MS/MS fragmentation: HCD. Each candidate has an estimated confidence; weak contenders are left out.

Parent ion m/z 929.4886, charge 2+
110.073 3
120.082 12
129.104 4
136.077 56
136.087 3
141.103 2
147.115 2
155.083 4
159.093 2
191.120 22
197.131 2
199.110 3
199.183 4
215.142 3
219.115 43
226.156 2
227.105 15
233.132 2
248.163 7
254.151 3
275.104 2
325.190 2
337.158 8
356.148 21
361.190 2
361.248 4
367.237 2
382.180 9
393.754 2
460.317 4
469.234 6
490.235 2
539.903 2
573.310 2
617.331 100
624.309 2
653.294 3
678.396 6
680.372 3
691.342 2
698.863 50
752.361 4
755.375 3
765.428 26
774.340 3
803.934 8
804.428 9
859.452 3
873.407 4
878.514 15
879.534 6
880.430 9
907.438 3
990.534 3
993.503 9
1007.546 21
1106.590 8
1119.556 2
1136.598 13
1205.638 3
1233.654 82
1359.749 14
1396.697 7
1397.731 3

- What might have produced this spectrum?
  {"TKTFFPEEISSMVLTK": 0.90}

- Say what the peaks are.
  120.08 [F immonium] | 129.10 [y1-H2O] | 147.12 [y1] | 197.13 [int(LT-H2O)] | 199.11 [int(PE-CO)] | 215.14 [int(LT)] | 227.11 [int(PE)] | 248.16 [y2] | 356.15 [int(PEE)] | 361.25 [y3] | 460.32 [y4] | 469.23 [int(PEEI)] | 617.33 [y11^2] | 678.40 [y6] | 765.43 [y7] | 878.51 [y8] | 990.53 [y9-NH3] | 1007.55 [y9] | 1136.60 [y10] | 1233.65 [y11]